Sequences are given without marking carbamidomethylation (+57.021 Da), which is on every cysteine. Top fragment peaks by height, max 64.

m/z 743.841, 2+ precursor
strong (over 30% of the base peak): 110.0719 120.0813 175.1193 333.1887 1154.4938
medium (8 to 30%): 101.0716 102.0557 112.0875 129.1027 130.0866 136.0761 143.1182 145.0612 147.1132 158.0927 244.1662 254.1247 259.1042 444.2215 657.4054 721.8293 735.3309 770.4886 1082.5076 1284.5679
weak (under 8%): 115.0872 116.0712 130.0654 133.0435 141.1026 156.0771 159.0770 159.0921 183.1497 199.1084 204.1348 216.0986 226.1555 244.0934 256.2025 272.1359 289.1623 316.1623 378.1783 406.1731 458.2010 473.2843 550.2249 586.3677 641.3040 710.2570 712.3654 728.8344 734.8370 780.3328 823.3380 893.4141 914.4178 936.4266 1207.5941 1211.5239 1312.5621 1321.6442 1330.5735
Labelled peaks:
mz,ion
333.1887,y3
1154.4938,b10
175.1193,y1
120.0813,Imm-F
158.0927,y1-NH3
101.0716,Imm-Q
259.1042,b3
112.0875,Imm-R-NH3
735.3309,precursor-NH3(2+)
1284.5679,a12
145.0612,b2
734.8370,precursor-H2O(2+)
133.0435,Imm-C(cam)
550.2249,y5-NH3
710.2570,y6-NH3
406.1731,b4
1211.5239,b11
936.4266,y8-NH3
823.3380,y7-NH3
159.0770,int. GT
378.1783,a4
1312.5621,b12
316.1623,y3-NH3
Shortlist:
1) SGNFQLLCPDGTR with a sodium ion in place of a proton (+21.982 Da) (unlocalised): 90%
Precursor neutral mass: 1485.667 Da

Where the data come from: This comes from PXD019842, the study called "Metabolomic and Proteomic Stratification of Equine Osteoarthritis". This sample is of Equus caballus origin. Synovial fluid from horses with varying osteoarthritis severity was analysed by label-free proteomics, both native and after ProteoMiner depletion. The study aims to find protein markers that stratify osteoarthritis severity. Experimental condition: material: synovial fluid; extract: native (no depletion). Proteins were proteolysed with trypsin. Instrument for these spectra: Q Exactive.